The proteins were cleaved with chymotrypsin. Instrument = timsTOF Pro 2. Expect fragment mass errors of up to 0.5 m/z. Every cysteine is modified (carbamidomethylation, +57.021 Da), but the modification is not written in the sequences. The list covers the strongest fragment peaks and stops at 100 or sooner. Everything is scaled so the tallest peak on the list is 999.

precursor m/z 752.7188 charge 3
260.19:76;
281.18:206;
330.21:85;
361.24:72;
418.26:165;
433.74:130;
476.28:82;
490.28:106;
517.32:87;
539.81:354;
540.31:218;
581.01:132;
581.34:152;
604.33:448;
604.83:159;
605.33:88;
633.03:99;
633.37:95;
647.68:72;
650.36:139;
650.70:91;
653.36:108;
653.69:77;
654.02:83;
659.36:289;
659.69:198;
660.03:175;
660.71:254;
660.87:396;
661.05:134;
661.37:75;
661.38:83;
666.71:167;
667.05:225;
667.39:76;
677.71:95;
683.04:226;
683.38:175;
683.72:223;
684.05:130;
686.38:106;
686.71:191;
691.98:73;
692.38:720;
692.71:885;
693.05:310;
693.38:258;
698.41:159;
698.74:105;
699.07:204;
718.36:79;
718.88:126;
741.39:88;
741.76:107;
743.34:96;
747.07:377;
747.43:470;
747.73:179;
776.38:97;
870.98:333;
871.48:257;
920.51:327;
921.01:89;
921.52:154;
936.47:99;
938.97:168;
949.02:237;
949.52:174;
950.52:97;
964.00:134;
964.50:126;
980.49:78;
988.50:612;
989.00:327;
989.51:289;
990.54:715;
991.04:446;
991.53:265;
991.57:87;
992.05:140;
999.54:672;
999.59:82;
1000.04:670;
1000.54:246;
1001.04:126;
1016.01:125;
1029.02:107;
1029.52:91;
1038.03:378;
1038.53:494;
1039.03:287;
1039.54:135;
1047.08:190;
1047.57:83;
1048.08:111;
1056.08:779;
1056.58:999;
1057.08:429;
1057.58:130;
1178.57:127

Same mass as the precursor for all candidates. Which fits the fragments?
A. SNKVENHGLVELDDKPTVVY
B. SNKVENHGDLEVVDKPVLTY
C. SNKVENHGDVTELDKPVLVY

SNKVENHGLVELDDKPTVVY, labeled A. The b and y ion matches total 14 for A, 8 for B and 8 for C.

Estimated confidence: almost certain
Annotation: 692.71 -> b19(3+), 988.50 -> b18(2+), 1038.53 -> b19(2+), 604.33 -> b11(2+), 660.87 -> b12(2+), 747.07 -> prec-18(3+), 539.81 -> b10(2+), 281.18 -> y2, 938.97 -> b17(2+), 964.00 -> y17(2+), 433.74 -> b8(2+), 1178.57 -> y10, 490.28 -> b9(2+), 936.47 -> y8, 330.21 -> b3, 718.36 -> b13(2+)